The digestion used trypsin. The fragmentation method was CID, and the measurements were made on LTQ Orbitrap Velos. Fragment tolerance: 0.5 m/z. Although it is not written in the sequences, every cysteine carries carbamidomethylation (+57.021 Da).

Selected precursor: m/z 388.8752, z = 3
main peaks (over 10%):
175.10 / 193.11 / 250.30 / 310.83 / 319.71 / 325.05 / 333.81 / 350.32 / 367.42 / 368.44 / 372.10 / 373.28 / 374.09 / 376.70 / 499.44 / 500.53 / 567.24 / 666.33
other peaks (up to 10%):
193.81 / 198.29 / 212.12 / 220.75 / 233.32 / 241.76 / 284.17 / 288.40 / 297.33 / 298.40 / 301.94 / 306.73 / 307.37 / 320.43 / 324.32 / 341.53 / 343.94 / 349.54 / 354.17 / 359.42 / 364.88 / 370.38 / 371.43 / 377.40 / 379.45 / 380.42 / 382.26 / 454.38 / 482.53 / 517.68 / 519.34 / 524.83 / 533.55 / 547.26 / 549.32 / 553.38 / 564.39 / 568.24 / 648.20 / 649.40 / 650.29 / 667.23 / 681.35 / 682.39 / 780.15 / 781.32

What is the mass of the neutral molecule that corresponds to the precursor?
Using (m/z − 1.00728) × 3, the mass is 1163.604 Da.

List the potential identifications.
VNHDSINPIR
Estimated probability: 99%

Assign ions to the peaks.
y1 175.10, y2 288.40, y3^2 193.11, y4 499.44, y4^2 250.30, y5^2 306.73, y6^2 350.32, y9^2 533.55, b5 553.38, b6 666.33, b6^2 333.81, y4 13C 500.53, b6 13C 667.23

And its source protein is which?
NLP effector protein 3 like (HYQ45_013384, A0A8I2ZCQ8), residues 24 to 33 (not unique: other genes encoding it, 1).

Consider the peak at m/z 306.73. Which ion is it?
The identity of the m/z 306.73 peak is y5^2: the last 5 residues (INPIR), charge 2+.

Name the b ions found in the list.
b5 and b6.

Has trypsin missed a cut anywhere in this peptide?
No missed sites.